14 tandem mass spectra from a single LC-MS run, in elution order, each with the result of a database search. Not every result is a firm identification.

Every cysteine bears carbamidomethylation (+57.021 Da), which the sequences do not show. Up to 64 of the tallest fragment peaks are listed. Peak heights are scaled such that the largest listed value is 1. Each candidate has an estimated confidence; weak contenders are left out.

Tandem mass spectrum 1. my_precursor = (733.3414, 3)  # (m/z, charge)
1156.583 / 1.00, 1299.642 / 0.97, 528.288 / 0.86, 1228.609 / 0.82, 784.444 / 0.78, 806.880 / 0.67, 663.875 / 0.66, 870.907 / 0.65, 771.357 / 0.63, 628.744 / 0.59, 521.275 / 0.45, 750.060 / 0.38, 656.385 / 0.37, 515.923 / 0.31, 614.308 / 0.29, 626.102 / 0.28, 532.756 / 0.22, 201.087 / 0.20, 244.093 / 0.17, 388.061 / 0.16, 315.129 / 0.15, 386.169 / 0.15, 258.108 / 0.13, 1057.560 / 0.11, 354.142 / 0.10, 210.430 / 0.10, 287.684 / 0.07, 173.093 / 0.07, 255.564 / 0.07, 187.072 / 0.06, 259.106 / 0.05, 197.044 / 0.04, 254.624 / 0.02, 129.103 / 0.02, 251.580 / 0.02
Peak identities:
m/z 173.093: a2
m/z 187.072: int. GE
m/z 201.087: b2
m/z 244.093: int. GEG
m/z 258.108: int. EAG
m/z 315.129: int. AGEG
m/z 521.275: y12(2+)
m/z 528.288: y6
m/z 614.308: y14(2+)
m/z 656.385: y7
m/z 784.444: y9
m/z 806.880: y19(2+)
m/z 870.907: y21(2+)
m/z 1156.583: y13
Best match: AEAGEGAADGAAADGAEGAKPAAGGR
Confidence: 90%
PTMs: none | Monoisotopic mass: 2196.9996 Da | Error: +1.3 ppm | Explained intensity: 50%

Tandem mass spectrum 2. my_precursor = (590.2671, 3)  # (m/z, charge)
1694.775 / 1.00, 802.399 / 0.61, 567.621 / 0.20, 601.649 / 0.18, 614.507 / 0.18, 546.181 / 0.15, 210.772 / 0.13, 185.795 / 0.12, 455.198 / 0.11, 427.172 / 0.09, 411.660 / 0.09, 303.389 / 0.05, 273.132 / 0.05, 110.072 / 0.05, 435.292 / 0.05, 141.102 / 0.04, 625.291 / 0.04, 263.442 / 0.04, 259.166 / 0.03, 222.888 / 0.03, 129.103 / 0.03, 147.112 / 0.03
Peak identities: none
Best match: no peptide assigned

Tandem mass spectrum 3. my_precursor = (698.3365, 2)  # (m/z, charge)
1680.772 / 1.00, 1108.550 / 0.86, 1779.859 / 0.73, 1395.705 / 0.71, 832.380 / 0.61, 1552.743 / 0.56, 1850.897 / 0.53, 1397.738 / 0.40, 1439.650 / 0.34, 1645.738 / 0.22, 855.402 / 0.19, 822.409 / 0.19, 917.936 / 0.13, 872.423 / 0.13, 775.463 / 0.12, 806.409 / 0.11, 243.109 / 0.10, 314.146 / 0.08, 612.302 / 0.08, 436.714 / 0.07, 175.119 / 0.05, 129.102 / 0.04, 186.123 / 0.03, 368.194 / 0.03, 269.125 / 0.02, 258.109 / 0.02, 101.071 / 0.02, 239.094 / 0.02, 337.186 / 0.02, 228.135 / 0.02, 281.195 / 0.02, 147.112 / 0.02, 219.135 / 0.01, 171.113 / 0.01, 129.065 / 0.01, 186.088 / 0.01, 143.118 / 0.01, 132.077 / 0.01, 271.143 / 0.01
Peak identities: none
Best match: unassigned
Part of the spectrum fits: GGQAVQLSEDHVPDREAER [z=3] - y1 175.119, b3 243.109, b4 314.146, y7 872.423, y9 1108.550, y12 1439.650, y13 1552.743, y15 1779.859, y16 1850.897

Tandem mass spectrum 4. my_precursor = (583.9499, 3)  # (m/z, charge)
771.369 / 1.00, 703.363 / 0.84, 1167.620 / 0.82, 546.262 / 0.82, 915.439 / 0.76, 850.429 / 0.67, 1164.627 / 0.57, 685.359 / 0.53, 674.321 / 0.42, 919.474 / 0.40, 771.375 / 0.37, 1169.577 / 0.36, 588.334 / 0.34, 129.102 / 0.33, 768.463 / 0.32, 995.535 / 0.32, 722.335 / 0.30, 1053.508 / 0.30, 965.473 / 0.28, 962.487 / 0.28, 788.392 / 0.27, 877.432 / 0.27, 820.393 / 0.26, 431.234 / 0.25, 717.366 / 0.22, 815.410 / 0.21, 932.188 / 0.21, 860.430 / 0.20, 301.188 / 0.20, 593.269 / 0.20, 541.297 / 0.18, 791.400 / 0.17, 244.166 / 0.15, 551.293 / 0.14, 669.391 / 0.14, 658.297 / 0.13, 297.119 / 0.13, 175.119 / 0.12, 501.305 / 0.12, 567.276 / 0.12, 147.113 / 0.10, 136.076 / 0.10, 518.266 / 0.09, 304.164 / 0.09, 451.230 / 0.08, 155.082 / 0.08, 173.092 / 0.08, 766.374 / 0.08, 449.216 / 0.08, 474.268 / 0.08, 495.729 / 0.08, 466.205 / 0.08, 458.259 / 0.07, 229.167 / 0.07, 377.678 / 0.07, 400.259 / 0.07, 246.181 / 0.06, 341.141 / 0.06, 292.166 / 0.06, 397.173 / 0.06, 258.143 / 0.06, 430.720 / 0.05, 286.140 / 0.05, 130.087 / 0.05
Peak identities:
m/z 136.076: Y immonium
m/z 175.119: y1
m/z 258.143: int. LGS
m/z 286.140: int. DLG
m/z 292.166: b2
m/z 377.678: y7-NH3(2+)
m/z 431.234: y4
m/z 449.216: y9-H2O(2+)
m/z 546.262: y5
m/z 674.321: y6
m/z 722.335: b6
m/z 771.375: y7
Best match: YKSVEDLGSPQDAANR
Confidence: 99%
PTMs: none | Monoisotopic mass: 1748.8329 Da | Error: -2.9 ppm | Explained intensity: 17%
Looks chimeric with: EANFDSTVGPK [z=2] - y1 147.113, y2 244.166, y3 301.188, y5 501.305, y6 588.334, y7 703.363, y8 850.429

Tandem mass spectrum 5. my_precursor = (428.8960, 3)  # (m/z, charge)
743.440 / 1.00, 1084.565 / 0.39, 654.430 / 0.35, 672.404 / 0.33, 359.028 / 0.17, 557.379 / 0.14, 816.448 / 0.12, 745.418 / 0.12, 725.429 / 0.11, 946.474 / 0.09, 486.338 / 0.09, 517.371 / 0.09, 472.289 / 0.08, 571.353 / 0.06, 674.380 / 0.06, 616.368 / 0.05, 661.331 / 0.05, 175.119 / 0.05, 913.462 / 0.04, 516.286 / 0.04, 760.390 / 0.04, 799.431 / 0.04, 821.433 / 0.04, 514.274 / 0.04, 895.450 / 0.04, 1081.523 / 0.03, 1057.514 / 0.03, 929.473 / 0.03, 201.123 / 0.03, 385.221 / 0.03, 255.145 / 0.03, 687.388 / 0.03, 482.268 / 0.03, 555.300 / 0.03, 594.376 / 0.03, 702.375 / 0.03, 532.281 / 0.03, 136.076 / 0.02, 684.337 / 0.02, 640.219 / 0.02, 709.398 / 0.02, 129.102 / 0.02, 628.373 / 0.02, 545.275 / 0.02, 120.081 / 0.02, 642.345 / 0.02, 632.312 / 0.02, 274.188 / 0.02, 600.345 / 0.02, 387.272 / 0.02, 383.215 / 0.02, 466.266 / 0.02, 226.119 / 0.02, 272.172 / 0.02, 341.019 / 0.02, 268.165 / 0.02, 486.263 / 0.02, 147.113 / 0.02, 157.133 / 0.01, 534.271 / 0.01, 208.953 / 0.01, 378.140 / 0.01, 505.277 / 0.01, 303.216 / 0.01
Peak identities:
m/z 129.102: y1-H2O
m/z 147.113: y1
m/z 303.216: y2
m/z 514.274: y4-H2O
m/z 532.281: y4
m/z 661.331: y5
m/z 760.390: y6
m/z 946.474: y7
m/z 1057.514: y8-NH3
Best match: LPQWVENDRK
Confidence: 85%
PTMs: none | Monoisotopic mass: 1283.6622 Da | Error: +3.1 ppm | Explained intensity: 7%
Looks chimeric with: VTPAVVIR [z=2] - y1 175.119, b2 201.123, y3 387.272, y4 486.338, y5 557.379, y6 654.430

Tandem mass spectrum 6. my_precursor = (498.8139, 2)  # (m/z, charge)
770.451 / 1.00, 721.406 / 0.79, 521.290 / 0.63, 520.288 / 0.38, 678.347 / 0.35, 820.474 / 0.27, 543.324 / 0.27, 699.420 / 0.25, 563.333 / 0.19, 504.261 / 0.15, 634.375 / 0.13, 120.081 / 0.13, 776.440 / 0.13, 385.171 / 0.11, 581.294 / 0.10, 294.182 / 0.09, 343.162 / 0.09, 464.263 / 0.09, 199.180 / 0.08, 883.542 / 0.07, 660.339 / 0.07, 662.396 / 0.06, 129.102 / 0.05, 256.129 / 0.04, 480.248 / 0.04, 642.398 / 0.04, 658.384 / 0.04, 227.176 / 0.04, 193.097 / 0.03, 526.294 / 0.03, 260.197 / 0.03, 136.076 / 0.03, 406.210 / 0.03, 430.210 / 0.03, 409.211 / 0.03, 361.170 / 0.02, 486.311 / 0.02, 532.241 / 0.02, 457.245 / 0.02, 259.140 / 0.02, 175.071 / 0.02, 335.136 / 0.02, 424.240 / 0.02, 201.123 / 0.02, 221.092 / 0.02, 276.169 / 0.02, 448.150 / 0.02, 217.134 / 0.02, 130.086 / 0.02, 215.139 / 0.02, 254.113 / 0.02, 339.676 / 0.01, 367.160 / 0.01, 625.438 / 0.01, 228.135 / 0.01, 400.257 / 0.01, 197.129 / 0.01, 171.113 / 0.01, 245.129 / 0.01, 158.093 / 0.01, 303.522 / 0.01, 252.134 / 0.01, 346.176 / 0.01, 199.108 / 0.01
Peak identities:
m/z 158.093: y1-NH3
m/z 199.180: a2
m/z 227.176: b2
m/z 228.135: int. AGV
m/z 256.129: int. GPT
m/z 486.311: y4
m/z 526.294: y5-NH3
m/z 543.324: y5
m/z 642.398: y6
m/z 699.420: y7
m/z 770.451: y8
m/z 883.542: y9
Best match: LLAGVGPTLR
Confidence: 98%
PTMs: none | Monoisotopic mass: 995.6128 Da | Error: +0.5 ppm | Explained intensity: 30%

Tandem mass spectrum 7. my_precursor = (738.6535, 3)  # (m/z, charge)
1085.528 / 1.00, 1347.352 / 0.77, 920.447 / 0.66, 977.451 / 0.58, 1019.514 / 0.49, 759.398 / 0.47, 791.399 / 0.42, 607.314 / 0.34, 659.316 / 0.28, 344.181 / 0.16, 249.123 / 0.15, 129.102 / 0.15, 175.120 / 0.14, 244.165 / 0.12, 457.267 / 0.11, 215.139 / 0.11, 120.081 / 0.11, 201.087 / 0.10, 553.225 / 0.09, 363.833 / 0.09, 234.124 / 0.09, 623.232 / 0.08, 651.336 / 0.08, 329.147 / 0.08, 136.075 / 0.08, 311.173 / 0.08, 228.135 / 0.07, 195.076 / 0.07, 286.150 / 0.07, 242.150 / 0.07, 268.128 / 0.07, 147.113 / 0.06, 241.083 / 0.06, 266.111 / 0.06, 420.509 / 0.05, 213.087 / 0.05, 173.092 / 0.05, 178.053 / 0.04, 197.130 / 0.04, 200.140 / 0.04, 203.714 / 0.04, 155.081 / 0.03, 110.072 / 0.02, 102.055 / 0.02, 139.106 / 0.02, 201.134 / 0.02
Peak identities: none
Best match: unknown

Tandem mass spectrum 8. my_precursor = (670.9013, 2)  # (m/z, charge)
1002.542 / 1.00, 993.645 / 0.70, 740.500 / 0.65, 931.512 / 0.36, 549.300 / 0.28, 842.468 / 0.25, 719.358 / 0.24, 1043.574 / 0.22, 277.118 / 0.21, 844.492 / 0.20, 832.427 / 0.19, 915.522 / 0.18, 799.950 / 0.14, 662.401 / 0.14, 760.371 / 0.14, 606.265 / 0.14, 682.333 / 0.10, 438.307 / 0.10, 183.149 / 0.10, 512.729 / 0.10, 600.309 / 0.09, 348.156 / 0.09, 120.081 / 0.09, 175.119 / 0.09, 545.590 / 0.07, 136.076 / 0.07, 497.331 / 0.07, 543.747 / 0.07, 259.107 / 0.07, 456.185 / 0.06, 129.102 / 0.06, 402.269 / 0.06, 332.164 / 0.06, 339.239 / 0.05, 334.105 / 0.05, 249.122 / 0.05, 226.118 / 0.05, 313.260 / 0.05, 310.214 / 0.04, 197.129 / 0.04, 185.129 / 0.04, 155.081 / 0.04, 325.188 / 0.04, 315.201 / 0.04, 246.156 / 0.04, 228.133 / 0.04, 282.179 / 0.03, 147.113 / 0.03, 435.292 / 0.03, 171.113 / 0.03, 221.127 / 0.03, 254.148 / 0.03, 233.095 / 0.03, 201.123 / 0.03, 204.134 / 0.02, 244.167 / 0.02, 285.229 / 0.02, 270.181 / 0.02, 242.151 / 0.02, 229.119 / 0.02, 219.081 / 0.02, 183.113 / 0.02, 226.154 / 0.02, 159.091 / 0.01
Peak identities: none
Best match: unassigned

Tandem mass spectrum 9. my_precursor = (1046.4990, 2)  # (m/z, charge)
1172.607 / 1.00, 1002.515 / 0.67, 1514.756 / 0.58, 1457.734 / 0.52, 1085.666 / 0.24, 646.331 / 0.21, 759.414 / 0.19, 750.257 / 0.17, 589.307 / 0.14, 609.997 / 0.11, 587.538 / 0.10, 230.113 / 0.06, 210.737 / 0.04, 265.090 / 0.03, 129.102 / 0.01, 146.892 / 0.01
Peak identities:
m/z 129.102: y1-H2O
m/z 230.113: b3
m/z 589.307: y5
m/z 646.331: y6
m/z 759.414: y7
m/z 1002.515: y9
m/z 1172.607: y11
m/z 1457.734: y14
m/z 1514.756: y15
Best match: TGAM(+15.99)NSGDGIAVGWLGHASFK
Confidence: 90%
PTMs: oxidation on M4 | Monoisotopic mass: 2090.9844 Da | Error: -0.4 ppm | Explained intensity: 83%

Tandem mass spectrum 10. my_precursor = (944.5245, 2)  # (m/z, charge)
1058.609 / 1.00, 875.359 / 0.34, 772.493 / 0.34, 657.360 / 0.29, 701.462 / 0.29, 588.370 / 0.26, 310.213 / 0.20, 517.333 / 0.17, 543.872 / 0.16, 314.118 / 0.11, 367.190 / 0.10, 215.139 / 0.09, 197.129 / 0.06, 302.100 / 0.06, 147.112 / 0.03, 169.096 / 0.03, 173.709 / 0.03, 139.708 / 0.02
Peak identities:
m/z 147.112: y1
m/z 197.129: b2-H2O
m/z 215.139: b2
m/z 310.213: b3-H2O
m/z 517.333: y5
m/z 588.370: y6
m/z 772.493: y8
m/z 1058.609: y12
Best match: ITLASQSEGAGTALAGSLLK
Confidence: 90%
PTMs: none | Monoisotopic mass: 1887.0313 Da | Error: +1.7 ppm | Explained intensity: 60%

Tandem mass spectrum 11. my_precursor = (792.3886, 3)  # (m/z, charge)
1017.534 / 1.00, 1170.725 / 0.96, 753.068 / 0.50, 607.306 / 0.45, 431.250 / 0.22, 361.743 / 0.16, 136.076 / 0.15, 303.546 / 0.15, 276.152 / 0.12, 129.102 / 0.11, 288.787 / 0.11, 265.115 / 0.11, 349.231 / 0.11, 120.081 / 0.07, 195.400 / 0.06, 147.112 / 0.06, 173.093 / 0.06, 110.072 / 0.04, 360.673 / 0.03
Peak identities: none
Best match: unassigned

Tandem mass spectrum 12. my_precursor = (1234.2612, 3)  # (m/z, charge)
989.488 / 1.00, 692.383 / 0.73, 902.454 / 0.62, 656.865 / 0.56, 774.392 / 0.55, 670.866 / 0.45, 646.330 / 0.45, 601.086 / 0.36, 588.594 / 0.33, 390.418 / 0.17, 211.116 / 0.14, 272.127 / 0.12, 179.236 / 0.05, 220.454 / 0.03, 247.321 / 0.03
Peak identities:
m/z 646.330: y6
m/z 656.865: b14(2+)
m/z 692.383: b15(2+)
m/z 774.392: y8
m/z 902.454: y10
m/z 989.488: y11
Best match: KLTIAQQSASAAAAAAAEAAEAEAEGAEESGAGAGEEIAK
Confidence: 60%

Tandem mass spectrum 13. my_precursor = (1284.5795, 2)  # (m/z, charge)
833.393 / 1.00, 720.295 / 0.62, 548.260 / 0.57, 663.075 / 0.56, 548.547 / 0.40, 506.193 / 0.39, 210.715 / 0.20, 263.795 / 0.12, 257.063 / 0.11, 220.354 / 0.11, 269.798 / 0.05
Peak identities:
m/z 548.260: y4
m/z 720.295: y6
m/z 833.393: y7
Best match: NSAGTEM(+15.99)AVTCEVQQLLGDNCVR
Confidence: 60%

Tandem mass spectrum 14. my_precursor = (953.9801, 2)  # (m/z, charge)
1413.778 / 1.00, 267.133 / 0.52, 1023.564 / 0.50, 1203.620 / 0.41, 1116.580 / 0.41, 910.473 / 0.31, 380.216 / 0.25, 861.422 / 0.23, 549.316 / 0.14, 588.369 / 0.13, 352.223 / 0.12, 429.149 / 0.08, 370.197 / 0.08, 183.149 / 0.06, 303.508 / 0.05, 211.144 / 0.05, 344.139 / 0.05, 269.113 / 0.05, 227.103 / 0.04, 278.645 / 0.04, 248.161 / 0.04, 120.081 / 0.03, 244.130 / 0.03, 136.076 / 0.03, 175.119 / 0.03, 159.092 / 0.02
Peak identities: none
Best match: no reliable match

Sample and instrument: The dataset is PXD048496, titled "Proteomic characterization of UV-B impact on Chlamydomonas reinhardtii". Source organism: Chlamydomonas reinhardtii. The sample: material: cells, membrane-enriched pellet; treatment: UV-B; time: 16 h; medium: High Salt Medium. Proteins were digested with trypsin. The instrument in this experiment was Q Exactive HF.